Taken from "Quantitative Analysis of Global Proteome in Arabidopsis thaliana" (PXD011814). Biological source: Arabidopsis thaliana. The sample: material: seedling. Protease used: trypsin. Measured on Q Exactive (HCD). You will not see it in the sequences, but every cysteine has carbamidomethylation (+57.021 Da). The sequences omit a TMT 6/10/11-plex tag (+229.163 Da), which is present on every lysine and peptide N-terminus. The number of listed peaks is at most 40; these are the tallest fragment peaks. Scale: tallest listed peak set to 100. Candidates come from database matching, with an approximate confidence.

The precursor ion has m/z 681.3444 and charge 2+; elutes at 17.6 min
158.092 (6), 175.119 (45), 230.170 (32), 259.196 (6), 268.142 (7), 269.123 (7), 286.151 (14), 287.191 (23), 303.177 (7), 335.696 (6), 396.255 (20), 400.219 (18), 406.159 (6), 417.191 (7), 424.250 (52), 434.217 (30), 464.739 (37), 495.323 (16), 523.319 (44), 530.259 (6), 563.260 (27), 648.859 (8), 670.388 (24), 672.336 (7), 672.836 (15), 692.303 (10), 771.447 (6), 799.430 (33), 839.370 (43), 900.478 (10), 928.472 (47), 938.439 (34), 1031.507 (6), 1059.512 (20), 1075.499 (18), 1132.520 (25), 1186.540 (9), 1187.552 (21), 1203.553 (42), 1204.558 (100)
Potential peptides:
1) GHVFEEMQR (0.99)
PTMs: only the fixed ones | Formula: C56[13C]4H93N16[15N]O17S | Explained intensity: 74% | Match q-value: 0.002 | Order not shown by the fragments: none
Peak annotations:
ion	m/z
y1-NH3	158.092
y1	175.119
intact tag	230.170
a1	259.196
y2-NH3	286.151
b1	287.191
y2	303.177
b4(2+)	335.696
a2	396.255
b5(2+)	400.219
int. FEE	406.159
y3-NH3	417.191
b2	424.250
y3	434.217
b6(2+)	464.739
a3	495.323
b3	523.319
b7(2+)	530.259
y4	563.260
b4	670.388
precursor-H2O(2+)	672.336
precursor-NH3(2+)	672.836
y5	692.303
b5	799.430
y6	839.370
a6	900.478
b6	928.472
y7	938.439
b7	1059.512
y8	1075.499